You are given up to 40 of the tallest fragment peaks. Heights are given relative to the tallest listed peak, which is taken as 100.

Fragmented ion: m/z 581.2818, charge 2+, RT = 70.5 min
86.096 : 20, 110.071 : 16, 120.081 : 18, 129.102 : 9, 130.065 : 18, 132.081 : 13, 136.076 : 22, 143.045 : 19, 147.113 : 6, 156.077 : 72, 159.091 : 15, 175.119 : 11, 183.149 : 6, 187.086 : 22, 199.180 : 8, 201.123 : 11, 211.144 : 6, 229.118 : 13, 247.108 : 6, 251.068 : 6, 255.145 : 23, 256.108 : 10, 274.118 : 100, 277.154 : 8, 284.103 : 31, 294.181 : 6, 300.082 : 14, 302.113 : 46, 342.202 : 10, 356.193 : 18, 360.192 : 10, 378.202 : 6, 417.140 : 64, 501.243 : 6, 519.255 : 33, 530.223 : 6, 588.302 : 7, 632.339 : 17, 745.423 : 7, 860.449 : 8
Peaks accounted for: [(86.096, "imm(L/I)"), (110.071, "imm(H)"), (136.076, "imm(Y)"), (156.077, "y1"), (159.091, "imm(W)"), (201.123, "internal TV"), (229.118, "internal DL"), (255.145, "y2"), (274.118, "a2"), (277.154, "internal IY"), (284.103, "b2-H2O"), (302.113, "b2"), (342.202, "internal DLI"), (356.193, "y3"), (360.192, "internal IYT-H2O"), (378.202, "internal IYT"), (417.140, "b3"), (501.243, "y4-H2O"), (519.255, "y4"), (530.223, "b4"), (632.339, "y5"), (745.423, "y6"), (860.449, "y7")]
Hits:
  DWDLIYTVH (confident)
Modified residues: none | Elemental formula: C55H76N12O16 | Monoisotopic mass: 1160.5502 Da | Intensity explained: 75% | Bond coverage: 7 of 8 | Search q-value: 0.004 | Order not shown by the fragments: D1-W2

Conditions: The sample: organism: Aurantiochytrium limacinum; strain: ATCC MYA-1381. Peptides were produced with trypsin as the protease. Data were collected with HCD fragmentation on Orbitrap Fusion Lumos.